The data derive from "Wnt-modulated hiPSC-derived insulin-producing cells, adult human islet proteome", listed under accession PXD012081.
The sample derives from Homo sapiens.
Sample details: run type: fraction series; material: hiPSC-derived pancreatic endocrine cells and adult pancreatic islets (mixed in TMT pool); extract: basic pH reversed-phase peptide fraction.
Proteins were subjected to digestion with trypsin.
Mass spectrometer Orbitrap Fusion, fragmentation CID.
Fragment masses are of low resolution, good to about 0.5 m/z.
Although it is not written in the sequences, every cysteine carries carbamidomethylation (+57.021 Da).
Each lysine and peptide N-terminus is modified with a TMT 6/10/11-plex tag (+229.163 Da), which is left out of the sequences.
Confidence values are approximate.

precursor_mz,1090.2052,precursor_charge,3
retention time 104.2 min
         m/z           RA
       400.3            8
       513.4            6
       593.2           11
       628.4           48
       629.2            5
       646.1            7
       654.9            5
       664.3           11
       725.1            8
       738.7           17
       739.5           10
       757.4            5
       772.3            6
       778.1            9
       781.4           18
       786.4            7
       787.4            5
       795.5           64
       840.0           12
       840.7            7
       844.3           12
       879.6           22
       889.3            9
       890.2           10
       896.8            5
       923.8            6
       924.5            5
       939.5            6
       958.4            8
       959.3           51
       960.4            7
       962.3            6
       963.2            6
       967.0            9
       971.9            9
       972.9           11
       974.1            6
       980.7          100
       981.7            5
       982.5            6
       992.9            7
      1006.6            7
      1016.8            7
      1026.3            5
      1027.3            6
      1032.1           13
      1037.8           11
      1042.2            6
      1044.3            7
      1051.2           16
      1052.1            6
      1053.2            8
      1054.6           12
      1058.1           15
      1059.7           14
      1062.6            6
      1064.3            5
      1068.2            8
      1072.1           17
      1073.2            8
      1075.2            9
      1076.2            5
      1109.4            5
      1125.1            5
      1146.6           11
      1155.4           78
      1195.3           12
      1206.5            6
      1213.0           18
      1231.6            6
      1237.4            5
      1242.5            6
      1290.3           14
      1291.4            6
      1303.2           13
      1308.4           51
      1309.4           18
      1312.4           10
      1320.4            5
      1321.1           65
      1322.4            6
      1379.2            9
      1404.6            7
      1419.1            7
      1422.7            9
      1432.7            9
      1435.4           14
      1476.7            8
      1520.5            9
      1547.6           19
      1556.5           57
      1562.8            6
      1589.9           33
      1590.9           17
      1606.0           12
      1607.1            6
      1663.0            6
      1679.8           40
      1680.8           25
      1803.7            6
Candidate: GLLDSEDCKLPCNPCATTNACGK
Probability: 99%
Modifications: only the fixed ones; Elemental formula: C126[13C]12H229N34[15N]3O45S4; Calculated mass: 3267.5965 Da; Precursor error: -0.8 ppm; Intensity explained: 55%; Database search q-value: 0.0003; Observed mass: 3267.594 Da; Order not shown by the fragments: G1-L2, S5-E6, C8-K9, P11-C12, P14-A16, T18-N19, C21-K23
Peaks accounted for: 400.3: b2, 513.4: b3, 593.2: y3, 628.4: b4, 629.2: b4+i, 654.9: y10^2, 664.3: y4, 795.5: b10^2, 840.7: y13^2, 844.3: b11^2 or b6, 879.6: y6, 959.3: b7, 960.4: b7+i, 971.9: b13-H2O^2, 980.7: y7, 981.7: y7+i, 1146.6: y16-H2O^2, 1155.4: y16^2, 1213.0: y17^2, 1303.2: b19^2, 1308.4: y10, 1309.4: y10+i, 1321.1: y19^2, 1404.6: y11-H2O, 1422.7: y11, 1435.4: y21^2, 1476.7: b9, 1589.9: b10, 1590.9: b10+i, 1679.8: y13, 1680.8: y13+i